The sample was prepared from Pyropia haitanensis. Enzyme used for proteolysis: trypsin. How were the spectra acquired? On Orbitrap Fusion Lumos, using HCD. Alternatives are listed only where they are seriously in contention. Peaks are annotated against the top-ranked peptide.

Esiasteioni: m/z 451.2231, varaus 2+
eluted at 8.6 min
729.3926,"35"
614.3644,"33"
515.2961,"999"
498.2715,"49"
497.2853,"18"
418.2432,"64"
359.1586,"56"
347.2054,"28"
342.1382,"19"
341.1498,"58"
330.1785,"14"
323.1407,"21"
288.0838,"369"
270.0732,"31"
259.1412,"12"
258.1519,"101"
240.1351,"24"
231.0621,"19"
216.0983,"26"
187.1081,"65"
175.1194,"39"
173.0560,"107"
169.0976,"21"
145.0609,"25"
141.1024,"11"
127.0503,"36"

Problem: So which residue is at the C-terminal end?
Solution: R (arginine).

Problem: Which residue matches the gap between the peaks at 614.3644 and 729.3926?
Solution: The gap is 115.0282, which matches aspartate (D), residue mass 115.0269.

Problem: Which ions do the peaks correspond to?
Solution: 515.2961 (y5), 288.0838 (b3), 173.0560 (b2), 258.1519 (y5++), 418.2432 (y4), 498.2715 (y5-NH3), 175.1194 (y1), 729.3926 (y7), 614.3644 (y6), 270.0732 (b3-H2O), 347.2054 (y3), 145.0609 (a2), 240.1351 (int. PAA), 169.0976 (int. PA), 231.0621 (int. DD), 497.2853 (y5-H2O), 330.1785 (y3-NH3), 259.1412 (y2-NH3), 141.1024 (int. PA-CO)

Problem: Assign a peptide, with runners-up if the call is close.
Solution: GDDVPAATR
Assignment confidence: high, 99%

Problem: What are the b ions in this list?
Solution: b2 and b3.

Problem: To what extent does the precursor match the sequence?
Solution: The computed m/z is 451.2223; the error is therefore +1.7 ppm.